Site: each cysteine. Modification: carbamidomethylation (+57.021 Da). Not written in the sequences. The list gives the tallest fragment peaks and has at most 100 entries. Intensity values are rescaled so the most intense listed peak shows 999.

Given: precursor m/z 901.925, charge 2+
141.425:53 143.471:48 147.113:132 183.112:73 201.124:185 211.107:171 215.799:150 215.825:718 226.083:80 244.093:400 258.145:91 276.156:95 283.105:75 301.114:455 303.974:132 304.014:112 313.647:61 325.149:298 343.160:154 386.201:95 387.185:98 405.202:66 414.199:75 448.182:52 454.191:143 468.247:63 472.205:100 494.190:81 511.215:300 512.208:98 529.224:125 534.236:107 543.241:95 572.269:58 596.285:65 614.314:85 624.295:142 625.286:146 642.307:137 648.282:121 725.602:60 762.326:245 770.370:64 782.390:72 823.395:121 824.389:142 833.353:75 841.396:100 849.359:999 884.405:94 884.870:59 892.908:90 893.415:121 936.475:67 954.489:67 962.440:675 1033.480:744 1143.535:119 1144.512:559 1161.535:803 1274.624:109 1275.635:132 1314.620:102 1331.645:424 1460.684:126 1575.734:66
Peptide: EVNEGIQALSNNEEEK
Reliability: 99%
Also possible: none close
Calculated mass: 1801.8330 Da
Explained intensity: 81%
Backbone bonds with an ion: 13 of 15
Protein match: Formin-binding protein 4 (FNBP4, F1MD78)
Residues: 306-321
Protein's organism: Bos taurus
Neutral mass: 1801.835 Da
Residues whose order the peaks leave open: E1-N3
Peak annotations: y7 = 849.359, y10 = 1161.535, y9 = 1033.480, y8 = 962.440, y10-NH3 = 1144.512, int. NEG = 301.114, y12 = 1331.645, int. NE = 244.093, b5-H2O = 511.215, b3-H2O = 325.149, y6 = 762.326, a2 = 201.124, b2-H2O = 211.107, b3 = 343.160, b6-NH3 = 625.286, b4-H2O = 454.191, b8-NH3 = 824.389, b6-H2O = 624.295, b6 = 642.307, y11 M+1 = 1275.635, y1 = 147.113, y13 = 1460.684, b5 = 529.224, b8-H2O = 823.395, y5 = 648.282, precursor-NH3++ = 893.415, y10-H2O = 1143.535, y11 = 1274.624, y4 = 534.236, y12-NH3 = 1314.620, b4 = 472.205, b8 = 841.396, y3-H2O = 387.185, y2 = 276.156, int. ALSN = 386.201, y2-H2O = 258.145, precursor-H2O++ = 892.908, a6 = 614.314, int. NE-H2O = 226.083, int. NEGI = 414.199, int. NEG-H2O = 283.105, b9-H2O = 936.475, b9 = 954.489, y3 = 405.202, b7 = 770.370, y10-H2O++ = 572.269

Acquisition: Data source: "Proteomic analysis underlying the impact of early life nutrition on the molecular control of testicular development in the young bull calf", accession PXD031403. The sample was obtained from Bos taurus. Cleavage enzyme: trypsin. Fragment spectra were generated by HCD and measured on Q Exactive.